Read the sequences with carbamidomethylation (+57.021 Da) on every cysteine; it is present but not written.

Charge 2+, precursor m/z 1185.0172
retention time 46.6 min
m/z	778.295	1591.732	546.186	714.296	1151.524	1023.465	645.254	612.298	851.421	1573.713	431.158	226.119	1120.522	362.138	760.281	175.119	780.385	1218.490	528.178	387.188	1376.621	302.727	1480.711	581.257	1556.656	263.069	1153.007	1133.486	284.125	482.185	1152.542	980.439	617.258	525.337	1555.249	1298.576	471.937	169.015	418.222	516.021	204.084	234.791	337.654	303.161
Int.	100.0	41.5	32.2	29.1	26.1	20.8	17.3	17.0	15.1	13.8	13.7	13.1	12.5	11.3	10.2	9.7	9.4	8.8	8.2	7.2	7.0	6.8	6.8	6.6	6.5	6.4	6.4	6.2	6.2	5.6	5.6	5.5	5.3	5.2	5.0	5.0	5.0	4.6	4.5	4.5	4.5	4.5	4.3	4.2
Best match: KEEPQPAAGDQPQSQPGEM(+15.99)DVD (prob. 90%)
PTMs: oxidation on M19 | Elemental formula: C96H149N27O41S | Monoisotopic mass: 2368.0125 Da | Precursor error: +3.1 ppm | Share of listed intensity explained: 75% | Bonds covered: 8 of 21 | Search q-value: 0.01 | Organism: Caenorhabditis elegans | Precursor neutral mass: 2368.020 Da | Order taken from the database: K1-E3, P4-Q5, P6-A7, G9-D10, P12-Q13, S14-Q15, P16-D22
What each peak is: 226.119 (int. PQ), 263.069 (int. M(+15.99)D), 284.125 (int. PGE), 362.138 (int. M(+15.99)DV), 387.188 (b3), 431.158 (int. PGEM(+15.99)), 546.186 (int. PGEM(+15.99)D), 612.298 (b5), 645.254 (int. PGEM(+15.99)DV), 714.296 (y7-CH4SO), 760.281 (y7-H2O), 778.295 (y7), 780.385 (b7), 851.421 (b8), 1023.465 (b10), 1151.524 (b11), 1153.007 (parent-CH4SO²⁺), 1218.490 (y11), 1376.621 (b13), 1573.713 (b15-H2O), 1591.732 (b15)

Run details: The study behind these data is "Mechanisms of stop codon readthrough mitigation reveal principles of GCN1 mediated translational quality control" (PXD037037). Organisms in this study: Caenorhabditis elegans and Homo sapiens. The digest was prepared with trypsin. The measurements used Q Exactive HF as the mass spectrometer and HCD for fragmentation.